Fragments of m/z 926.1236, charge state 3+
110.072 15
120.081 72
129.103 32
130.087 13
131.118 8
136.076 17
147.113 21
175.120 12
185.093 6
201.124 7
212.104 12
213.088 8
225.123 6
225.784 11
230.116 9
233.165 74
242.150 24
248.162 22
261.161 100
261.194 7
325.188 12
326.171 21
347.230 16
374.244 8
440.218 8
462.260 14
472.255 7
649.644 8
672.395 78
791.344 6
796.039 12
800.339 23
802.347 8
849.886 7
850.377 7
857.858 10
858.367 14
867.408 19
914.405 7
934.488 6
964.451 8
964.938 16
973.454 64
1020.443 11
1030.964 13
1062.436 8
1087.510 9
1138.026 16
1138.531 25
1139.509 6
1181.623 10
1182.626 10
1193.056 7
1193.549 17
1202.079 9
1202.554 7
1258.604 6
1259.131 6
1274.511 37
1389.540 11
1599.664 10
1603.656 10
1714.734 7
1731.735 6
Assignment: LFIQTIDPDHEDRFDFDPLDVTK
Assignment confidence: 0.99
PTMs: none
Monoisotopic mass: 2775.3392 Da
Precursor mass error: +3.5 ppm
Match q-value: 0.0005
Neutral mass: 2775.349 Da
Residues whose order the peaks leave open: L1-F2, P8-D9, H10-D15, F16-D17, P18-L19
What each peak is:
- b_2, 261.161
- y_6, 672.395
- a_2, 233.165
- immonium F, 120.081
- y_16^2, 973.454
- y_1-H2O, 129.103
- y_19^2+i, 1138.531
- int. IQ, 242.150
- y_2, 248.162
- y_1, 147.113
- int. IDP, 326.171
- y_14^2, 867.408
- y_20-NH3^2, 1193.549
- y_3, 347.230
- y_16-NH3^2, 964.938
- y_19^2, 1138.026
- immonium H, 110.072
- y_4, 462.260
- y_17^2, 1030.964
- y_1-NH3, 130.087
- int. QT-H2O, 212.104
- y_18^2, 1087.510
- int. QT, 230.116
- y_20^2, 1202.079
- b_3, 374.244
- y_16-H2O^2, 964.451
- int. DP, 213.088
- y_20-H2O^2, 1193.056
- int. VT, 201.124
- int. DP-CO, 185.093
- y_8, 934.488
- y_21^2, 1258.604

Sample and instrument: Proteolysis: trypsin. MS2 fragmentation method: HCD.